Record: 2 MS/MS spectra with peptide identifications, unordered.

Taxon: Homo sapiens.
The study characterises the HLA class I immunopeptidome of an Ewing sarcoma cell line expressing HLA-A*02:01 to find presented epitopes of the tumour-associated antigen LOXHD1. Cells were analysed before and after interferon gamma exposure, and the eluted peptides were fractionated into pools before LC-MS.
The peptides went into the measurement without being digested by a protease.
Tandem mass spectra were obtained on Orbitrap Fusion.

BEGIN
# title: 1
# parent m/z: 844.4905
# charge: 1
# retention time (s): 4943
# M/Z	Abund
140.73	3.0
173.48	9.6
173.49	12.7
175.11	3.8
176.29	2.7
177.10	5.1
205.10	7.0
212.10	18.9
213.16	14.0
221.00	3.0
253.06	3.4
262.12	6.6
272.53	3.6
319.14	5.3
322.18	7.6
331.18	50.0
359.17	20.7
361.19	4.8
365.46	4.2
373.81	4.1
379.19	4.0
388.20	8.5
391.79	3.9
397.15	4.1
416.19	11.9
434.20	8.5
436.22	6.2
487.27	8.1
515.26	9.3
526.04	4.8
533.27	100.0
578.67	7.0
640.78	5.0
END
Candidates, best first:
  VLVPGGFGV, probability 99%
Monoisotopic mass: 843.4854 Da
Share of listed intensity explained: 55%
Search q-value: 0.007
Protein: CTP synthase 1 (CTPS1, P17812)
Labelled peaks: 175.11 -> y2, 212.10 -> internal-PGG, 213.16 -> b2, 262.12 -> internal-GGF, 319.14 -> internal-GGFG, 322.18 -> y3, 359.17 -> internal-PGGF, 361.19 -> y4-H2O, 379.19 -> y4, 416.19 -> internal-PGGFG, 436.22 -> y5, 533.27 -> y6

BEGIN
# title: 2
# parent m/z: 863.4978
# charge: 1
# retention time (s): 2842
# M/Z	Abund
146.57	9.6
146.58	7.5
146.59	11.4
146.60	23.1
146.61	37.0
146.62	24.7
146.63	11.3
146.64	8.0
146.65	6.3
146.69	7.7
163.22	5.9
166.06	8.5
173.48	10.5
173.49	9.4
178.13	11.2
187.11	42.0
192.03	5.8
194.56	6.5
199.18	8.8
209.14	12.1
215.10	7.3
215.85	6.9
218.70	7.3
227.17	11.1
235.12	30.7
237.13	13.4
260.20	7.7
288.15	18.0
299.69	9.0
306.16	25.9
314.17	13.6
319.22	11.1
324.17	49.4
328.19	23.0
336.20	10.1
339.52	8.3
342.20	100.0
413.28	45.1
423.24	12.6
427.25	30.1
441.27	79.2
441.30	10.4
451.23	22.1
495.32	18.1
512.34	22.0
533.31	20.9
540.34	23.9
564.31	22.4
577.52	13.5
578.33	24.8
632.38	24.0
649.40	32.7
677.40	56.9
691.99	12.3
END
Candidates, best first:
  LLDVVHPA, probability 99%
Monoisotopic mass: 862.4913 Da
Share of listed intensity explained: 56%
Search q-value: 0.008
Protein: T-complex protein 1 subunit eta (CCT7, Q99832)
Labelled peaks: 187.11 -> y2, 199.18 -> a2, 227.17 -> b2, 306.16 -> y3-H2O, 314.17 -> internal-DVV, 324.17 -> y3, 328.19 -> internal-LDV, 336.20 -> internal-VVH, 342.20 -> b3, 413.28 -> a4, 423.24 -> y4, 427.25 -> internal-LDVV, 441.27 -> b4, 451.23 -> internal-DVVH, 512.34 -> a5, 540.34 -> b5, 649.40 -> a6, 677.40 -> b6